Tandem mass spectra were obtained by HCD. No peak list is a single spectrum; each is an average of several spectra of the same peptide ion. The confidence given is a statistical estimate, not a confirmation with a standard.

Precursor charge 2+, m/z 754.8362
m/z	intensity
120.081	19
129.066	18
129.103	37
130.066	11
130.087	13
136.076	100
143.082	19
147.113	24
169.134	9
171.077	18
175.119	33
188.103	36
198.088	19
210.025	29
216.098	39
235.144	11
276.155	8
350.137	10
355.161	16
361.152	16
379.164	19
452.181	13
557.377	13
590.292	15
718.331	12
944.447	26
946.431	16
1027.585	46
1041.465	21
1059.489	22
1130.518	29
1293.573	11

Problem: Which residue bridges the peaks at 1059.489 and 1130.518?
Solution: Measured gap 71.029 versus residue mass 71.037: a match to alanine (A).

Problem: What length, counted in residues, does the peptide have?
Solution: The peptide has 12 residues.

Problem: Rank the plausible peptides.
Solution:
  NTYAS(+27.99)PEQWQEK, secure, 99%

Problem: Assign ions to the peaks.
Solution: imm. Y 136.076; b2+ 216.098; y1-H2O+ 129.103; a2+ 188.103; y9+ 1130.518; y7+ 944.447; y1+ 147.113; y8+ 1059.489; y8-H2O+ 1041.465; b2-H2O+ 198.088; b3+ 379.164; b3-H2O+ 361.152; internal PEQ 355.161; y4+ 590.292; y1-NH3+ 130.087; y10+ 1293.573; internal YAS(+27.99) 350.137; y2+ 276.155

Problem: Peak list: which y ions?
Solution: y1, y2, y4, y7, y8, y9 and y10.

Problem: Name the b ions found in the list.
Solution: b2 and b3.

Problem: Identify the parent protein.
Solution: Phosphoenolpyruvate carboxykinase (ATP) (pckA, P22259), residues 498 to 509.

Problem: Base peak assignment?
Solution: m/z 136.076, ion imm. Y, the immonium ion of tyrosine.